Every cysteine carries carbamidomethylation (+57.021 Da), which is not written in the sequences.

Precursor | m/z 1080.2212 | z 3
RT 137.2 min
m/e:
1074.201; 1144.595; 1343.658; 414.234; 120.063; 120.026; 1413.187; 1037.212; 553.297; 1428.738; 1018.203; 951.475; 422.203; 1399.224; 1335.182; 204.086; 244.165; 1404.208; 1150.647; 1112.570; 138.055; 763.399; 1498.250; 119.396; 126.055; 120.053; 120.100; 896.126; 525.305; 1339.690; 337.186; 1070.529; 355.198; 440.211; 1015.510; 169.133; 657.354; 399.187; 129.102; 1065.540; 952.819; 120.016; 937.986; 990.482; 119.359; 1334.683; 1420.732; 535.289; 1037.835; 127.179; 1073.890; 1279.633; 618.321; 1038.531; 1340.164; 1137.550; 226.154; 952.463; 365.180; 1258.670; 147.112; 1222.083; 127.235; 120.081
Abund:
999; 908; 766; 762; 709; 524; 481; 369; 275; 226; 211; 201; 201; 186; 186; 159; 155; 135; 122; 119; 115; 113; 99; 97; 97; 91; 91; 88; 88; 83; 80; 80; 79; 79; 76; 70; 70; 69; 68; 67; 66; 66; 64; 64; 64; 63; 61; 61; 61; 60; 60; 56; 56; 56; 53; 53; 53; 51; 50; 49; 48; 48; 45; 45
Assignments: 1144.595: y24 2+; 414.234: y4; 1037.212: y33 3+; 553.297: b6; 1428.738: y14; 1018.203: y32 3+; 951.475: b10; 422.203: b5-H2O; 1335.182: y28-NH3 2+; 244.165: y2; 1404.208: b30-H2O 2+; 1112.570: b24 2+; 1498.250: b32 2+; 525.305: a6; 1339.690: b29 2+; 440.211: b5; 1015.510: y10; 399.187: int. P[+15.9949]GID; 129.102: y1-H2O; 990.482: b11-H2O; 1334.683: y28-H2O 2+; 535.289: b6-H2O; 618.321: y6; 226.154: y2-H2O; 365.180: b4-H2O; 147.112: y1; 120.081: immonium F
Peptide candidates:
#1 EGPVGLP[+15.9949]GIDGRPGPIGPAGARGEP[+15.9949]GNIGFP[+15.9949]GPK (less likely)
#2 EGPVGLP[+15.9949]GIDGRP[+15.9949]GPIGPAGARGEPGNIGFP[+15.9949]GPK (less likely)
Too few site-determining ions to place the modification firmly.
Precursor neutral mass: 3237.642 Da

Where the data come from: This one is from Homo sapiens. Experimental condition: material: brain; extract: sarkosyl-insoluble fraction; method: label-free LC-MS/MS, Q Exactive Plus. Digest: trypsin. Ions fragmented via HCD.